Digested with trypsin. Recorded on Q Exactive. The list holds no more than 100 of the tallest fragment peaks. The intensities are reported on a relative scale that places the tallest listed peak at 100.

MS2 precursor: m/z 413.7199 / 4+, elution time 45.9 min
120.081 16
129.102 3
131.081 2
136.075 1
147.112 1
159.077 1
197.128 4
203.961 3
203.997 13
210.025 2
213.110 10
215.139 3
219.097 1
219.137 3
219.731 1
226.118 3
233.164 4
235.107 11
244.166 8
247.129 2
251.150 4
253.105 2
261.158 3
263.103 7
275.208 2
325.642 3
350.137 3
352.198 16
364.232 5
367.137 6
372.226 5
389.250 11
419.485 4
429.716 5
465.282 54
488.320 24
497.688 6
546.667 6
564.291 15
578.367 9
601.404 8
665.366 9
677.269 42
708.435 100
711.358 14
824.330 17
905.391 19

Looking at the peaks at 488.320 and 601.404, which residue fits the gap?
The residue matching the gap of 113.084 is leucine or isoleucine (L/I), residue mass 113.084.

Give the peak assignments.
Imm-F: 120.081
y1-H2O: 129.102
Imm-Y: 136.075
y1: 147.112
a2: 235.107
b2: 263.103
y2: 275.208
int DNH: 367.137
y3-NH3: 372.226
y3: 389.250
y4: 488.320
y5: 601.404
b5: 677.269
b6: 824.330

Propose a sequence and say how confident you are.
FDNHYFINLVNKK [very high, 99%]

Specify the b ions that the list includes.
b2, b5 and b6.

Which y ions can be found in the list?
y1, y2, y3, y4 and y5.